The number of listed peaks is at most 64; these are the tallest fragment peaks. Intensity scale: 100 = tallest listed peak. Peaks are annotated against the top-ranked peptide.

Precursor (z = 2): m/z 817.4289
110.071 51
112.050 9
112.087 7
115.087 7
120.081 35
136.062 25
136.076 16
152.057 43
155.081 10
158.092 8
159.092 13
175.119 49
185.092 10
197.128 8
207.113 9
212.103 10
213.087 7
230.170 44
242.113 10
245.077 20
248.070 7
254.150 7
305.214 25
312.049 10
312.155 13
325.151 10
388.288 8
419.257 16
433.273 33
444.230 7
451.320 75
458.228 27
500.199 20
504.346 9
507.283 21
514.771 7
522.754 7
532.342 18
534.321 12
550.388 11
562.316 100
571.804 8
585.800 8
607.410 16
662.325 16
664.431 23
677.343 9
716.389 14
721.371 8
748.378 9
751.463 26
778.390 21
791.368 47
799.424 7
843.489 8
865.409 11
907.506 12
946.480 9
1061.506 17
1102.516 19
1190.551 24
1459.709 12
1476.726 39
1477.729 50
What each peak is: y1 +R = 175.119, y5 = 662.325, y6 +E = 791.368, y9 +PVD = 1102.516, b2 +(tmtpro)-GG = 419.257, b3 +L = 532.342, b6 +PVD = 843.489, y1-NH3 = 158.092, a3 = 504.346, R-NH3 immonium = 112.087, W immonium = 159.092, tag ion = 305.214
Best candidate: (tmtpro)-GGLPVDEATWER, probable
Modifications: a TMTpro tag on the N-terminus; Chemical formula: C66[13C]7H113N17[15N]2O23; Monoisotopic mass: 1632.8432 Da; Precursor mass error: +0.0 ppm; Source protein: Tubulinyl-Tyr carboxypeptidase 1 (VASH1, Q7L8A9); Protein's organism: Homo sapiens; Observed mass: 1632.843 Da; Order not shown by the fragments: G1-G2, P4-D6, A8-E11

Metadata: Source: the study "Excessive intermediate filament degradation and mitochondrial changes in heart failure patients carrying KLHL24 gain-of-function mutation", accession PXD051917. The sample comes from Homo sapiens. For digestion, trypsin was used. Instrument: Orbitrap Exploris 480, HCD.